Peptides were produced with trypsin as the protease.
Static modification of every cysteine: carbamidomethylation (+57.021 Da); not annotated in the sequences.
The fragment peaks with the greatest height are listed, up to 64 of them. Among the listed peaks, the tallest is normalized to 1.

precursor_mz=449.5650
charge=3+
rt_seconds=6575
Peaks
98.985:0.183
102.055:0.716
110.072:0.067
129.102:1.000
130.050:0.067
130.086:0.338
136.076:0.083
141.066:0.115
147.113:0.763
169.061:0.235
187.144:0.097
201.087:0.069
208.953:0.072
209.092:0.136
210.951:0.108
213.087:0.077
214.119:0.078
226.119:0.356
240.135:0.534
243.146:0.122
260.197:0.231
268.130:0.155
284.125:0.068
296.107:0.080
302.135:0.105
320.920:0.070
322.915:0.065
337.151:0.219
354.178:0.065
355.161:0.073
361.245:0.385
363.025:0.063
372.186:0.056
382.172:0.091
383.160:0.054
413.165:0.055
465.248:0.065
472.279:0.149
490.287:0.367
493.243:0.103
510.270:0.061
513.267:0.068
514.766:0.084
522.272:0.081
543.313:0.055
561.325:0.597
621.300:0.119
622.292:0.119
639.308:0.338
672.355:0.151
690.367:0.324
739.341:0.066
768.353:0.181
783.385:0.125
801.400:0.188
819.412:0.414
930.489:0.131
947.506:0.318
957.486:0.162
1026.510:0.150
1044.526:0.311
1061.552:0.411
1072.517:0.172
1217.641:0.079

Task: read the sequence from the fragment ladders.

The 3+ precursor ion, m/z 449.5650, has neutral mass 1345.673 Da.

y series, C-terminal end first, starting from the mass of water plus a proton (19.018):
y1 147.113: +128.095 = K
y2 260.197: +113.084 = L/I
y3 361.245: +101.048 = T
y4 490.287: +129.042 = E
y5 561.325: +71.038 = A
y6 690.367: +129.042 = E
y7 819.412: +129.045 = E
y8 947.506: +128.094 = K
y9 1061.552: +114.046 = N
y(n) 1217.641: +156.089 = a mass that would fit R, or G + V
End of the y ladder to MH+: 129.04 = E

These singly charged ions give only part of the sequence: E[gap 156.089]NKEEAETLK. L is written for L/I.

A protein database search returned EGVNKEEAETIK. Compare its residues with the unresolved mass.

- GV: calculated 156.090, observed 156.089
Calculated mass 1345.673 Da; observed 1345.673 Da.

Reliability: confident
Identified fragments: a1 102.06, y1-H2O 129.10, y1-NH3 130.09, y1 147.11, b2-H2O 169.06, internal EA 201.09, internal VN 214.12, internal NK 243.15, y2 260.20, b3-H2O 268.13, internal AET-H2O 284.13, internal AET 302.14, internal NKE-H2O 354.18, y3 361.25, internal NKE 372.19, b4-H2O 382.17, b4-NH3 383.16, y8-H2O++ 465.25, y4-H2O 472.28, y4 490.29, b5-H2O 510.27, y9-H2O++ 522.27, y5-H2O 543.31, y5 561.33, b6-H2O 639.31, y6-H2O 672.36, y6 690.37, b7-H2O 768.35, y7-H2O 801.40, y7 819.41, y8 947.51, y9-NH3 1044.53, y9 1061.55, y11 1217.64